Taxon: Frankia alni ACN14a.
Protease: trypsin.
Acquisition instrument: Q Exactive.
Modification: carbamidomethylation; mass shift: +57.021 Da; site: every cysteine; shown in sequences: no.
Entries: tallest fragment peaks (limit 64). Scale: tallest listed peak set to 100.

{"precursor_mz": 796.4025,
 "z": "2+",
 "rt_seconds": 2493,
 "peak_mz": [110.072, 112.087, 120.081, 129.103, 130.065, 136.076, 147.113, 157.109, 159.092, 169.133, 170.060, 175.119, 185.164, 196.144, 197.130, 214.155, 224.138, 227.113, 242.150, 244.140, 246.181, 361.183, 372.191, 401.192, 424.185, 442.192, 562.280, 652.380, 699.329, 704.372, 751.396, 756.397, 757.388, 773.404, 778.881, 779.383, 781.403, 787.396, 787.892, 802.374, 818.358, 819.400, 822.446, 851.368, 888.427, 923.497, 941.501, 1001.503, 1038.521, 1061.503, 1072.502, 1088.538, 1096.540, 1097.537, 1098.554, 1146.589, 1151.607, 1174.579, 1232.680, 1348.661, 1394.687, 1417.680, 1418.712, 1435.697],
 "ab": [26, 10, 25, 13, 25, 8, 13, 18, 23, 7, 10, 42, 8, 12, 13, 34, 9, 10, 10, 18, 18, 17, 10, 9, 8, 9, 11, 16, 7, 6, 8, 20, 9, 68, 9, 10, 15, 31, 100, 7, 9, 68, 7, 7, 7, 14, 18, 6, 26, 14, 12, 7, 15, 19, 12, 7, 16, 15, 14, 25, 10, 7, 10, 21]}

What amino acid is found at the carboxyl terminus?
Arginine, i.e. R.

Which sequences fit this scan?
RSPYSIDQNLWGR
ID confidence: almost certain

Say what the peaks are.
y(1) at 175.119; y(6) at 773.404; y(7) at 888.427; y(8) at 1001.503; y(9) at 1088.538; y(11) at 1348.661; y(12) at 1435.697; b(2) at 244.140; b(6) at 704.372; b(7) at 819.400; b(9) at 1061.503; b(10) at 1174.579; b(12) at 1417.680; y(1)-H2O at 157.109; y(3)-NH3 at 401.192; b(2)-NH3 at 227.113; b(7)-NH3 at 802.374; a(10) at 1146.589; p-H2O++ at 787.396; p-NH3++ at 787.892; imm. R-NH3 at 112.087; imm. Y at 136.076; imm. W at 159.092

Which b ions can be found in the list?
b2, b6, b7, b9, b10 and b12.